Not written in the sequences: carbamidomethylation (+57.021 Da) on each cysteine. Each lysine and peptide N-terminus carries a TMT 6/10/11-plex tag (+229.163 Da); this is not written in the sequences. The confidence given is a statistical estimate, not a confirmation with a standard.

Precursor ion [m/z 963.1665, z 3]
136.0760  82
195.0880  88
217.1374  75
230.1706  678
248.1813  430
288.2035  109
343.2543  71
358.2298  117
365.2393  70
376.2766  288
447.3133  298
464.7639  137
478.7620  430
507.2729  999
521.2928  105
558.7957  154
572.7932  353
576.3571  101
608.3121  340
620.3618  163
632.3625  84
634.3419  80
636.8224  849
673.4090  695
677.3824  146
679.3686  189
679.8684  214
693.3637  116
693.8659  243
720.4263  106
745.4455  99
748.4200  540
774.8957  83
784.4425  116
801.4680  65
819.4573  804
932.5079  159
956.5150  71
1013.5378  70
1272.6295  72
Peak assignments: 376.28 (y1) | 447.31 (y2) | 576.36 (y3) | 673.41 (y4) | 801.47 (y5) | 932.51 (y6) | 358.23 (b1) | 521.29 (b2) | 620.36 (b3) | 677.38 (b4) | 748.42 (b5) | 819.46 (b6) | 956.52 (b7) | 478.76 (b7^2) | 1013.54 (b8) | 507.27 (b8^2) | 572.79 (b9^2) | 608.31 (b10^2) | 1272.63 (b11) | 636.82 (b11^2) | 693.36 (b12^2) | 774.90 (b13^2) | 784.44 (y5-NH3) | 720.43 (a5) | 195.09 (int HG) | 136.08 (Y immonium) | 230.17 (cleaved tag)
Candidate: QYVGAAHGMAGIYYMLMQPEAK (almost certain)
Modified residues: only the fixed ones | Elemental formula: C125[13C]8H205N29[15N]2O34S3 | Theoretical neutral mass: 2886.4636 Da | Precursor mass error: +4.9 ppm | Backbone bonds with an ion: 19 of 21 | From protein: LanC-like protein 2 (Lancl2, Q9JJK2) | Residues whose order the peaks leave open: Y14-L16

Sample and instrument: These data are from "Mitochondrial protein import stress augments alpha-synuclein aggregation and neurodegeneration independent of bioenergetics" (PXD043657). This sample is of Mus musculus origin. Conditions of this sample: material: spinal cord, Triton X-100 insoluble fraction; extract: 0.5% Triton X-100 insoluble fraction. The protease here was trypsin. What were the spectra measured on? Orbitrap Fusion Lumos.